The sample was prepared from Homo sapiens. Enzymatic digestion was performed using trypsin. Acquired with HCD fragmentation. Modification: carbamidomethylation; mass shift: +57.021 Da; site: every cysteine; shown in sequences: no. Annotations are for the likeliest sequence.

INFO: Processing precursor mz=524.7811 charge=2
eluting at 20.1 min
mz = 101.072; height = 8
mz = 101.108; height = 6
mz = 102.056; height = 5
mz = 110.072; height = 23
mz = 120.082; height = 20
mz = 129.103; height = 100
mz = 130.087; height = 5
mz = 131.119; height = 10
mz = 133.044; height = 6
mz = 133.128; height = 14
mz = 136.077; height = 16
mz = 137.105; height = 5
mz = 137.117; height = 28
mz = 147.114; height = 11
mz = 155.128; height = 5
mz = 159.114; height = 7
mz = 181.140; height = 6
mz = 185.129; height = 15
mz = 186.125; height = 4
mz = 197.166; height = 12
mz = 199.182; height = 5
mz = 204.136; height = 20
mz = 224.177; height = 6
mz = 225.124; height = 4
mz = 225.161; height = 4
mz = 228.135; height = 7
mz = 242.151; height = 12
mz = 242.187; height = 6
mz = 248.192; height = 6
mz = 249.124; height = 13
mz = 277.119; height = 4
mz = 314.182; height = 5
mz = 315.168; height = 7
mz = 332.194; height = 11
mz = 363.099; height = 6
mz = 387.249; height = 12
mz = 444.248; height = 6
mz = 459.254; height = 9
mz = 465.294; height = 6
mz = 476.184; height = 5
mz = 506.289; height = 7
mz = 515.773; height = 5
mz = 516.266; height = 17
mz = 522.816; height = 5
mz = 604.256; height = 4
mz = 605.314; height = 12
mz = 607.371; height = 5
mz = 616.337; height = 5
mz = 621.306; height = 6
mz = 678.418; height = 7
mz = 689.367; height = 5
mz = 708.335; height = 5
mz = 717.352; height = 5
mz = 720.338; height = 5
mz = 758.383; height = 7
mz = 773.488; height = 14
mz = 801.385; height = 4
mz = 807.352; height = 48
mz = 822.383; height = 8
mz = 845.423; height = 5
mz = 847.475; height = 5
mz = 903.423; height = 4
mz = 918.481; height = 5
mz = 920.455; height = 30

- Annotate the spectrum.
  101.072: imm. Q
101.108: a1
129.103: y1-H2O
130.087: y1-NH3
133.044: imm. C(cam)
147.114: y1
186.125: y2-H2O
204.136: y2
224.177: b2-H2O
225.161: b2-NH3
242.187: b2
314.182: y3-H2O
315.168: y3-NH3
332.194: y3
363.099: int. SDC
444.248: b4
476.184: int. LSDC
515.773: p-H2O(2+)
516.266: p-NH3(2+)
605.314: y5
720.338: y6
845.423: b7
903.423: y8-NH3
920.455: y8

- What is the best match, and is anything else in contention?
  1. KLSDCLQGK	high

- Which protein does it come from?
  Zinc finger protein 7 (ZNF7, P17097), residues 231 to 239.

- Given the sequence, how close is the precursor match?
  By calculation the m/z is 524.7764, which means an error of +8.9 ppm.

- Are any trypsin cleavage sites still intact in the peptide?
  1: after K1.

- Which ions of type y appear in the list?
  y1, y2, y3, y5, y6 and y8.